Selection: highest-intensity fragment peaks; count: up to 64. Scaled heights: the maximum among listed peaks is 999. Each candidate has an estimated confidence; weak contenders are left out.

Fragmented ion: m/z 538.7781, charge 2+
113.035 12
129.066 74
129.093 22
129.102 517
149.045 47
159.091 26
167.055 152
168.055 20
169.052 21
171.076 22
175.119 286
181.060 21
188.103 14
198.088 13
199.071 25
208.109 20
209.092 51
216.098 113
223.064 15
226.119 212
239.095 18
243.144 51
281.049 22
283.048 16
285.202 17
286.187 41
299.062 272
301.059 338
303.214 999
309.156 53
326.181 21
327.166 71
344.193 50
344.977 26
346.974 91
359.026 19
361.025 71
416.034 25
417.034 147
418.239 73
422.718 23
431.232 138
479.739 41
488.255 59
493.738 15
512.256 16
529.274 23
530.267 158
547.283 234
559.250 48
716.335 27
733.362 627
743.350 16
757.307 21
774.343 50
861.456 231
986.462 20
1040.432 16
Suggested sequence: TNKWEDKR (confident, 99%)
Modified residues: none
Mass error: +0.5 ppm
Measured neutral mass: 1075.542 Da
Identified fragments: 159.091: Imm-W, 175.119: y1, 188.103: a2, 198.088: b2-18, 199.071: b2-17, 216.098: b2, 243.144: NK internal, 285.202: y2-18, 286.187: y2-17, 303.214: y2, 326.181: b3-18, 327.166: b3-17, 344.193: b3, 418.239: y3, 422.718: y6-17(2+), 431.232: y6(2+), 479.739: y7-17(2+), 488.255: y7(2+), 512.256: b4-18, 529.274: y4-18, 530.267: b4, 547.283: y4, 559.250: KWED internal, 716.335: y5-17, 733.362: y5, 757.307: b6-17, 774.343: b6, 861.456: y6

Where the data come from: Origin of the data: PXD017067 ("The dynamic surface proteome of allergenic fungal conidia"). Peptides were produced with trypsin as the protease. Acquisition instrument: Q Exactive.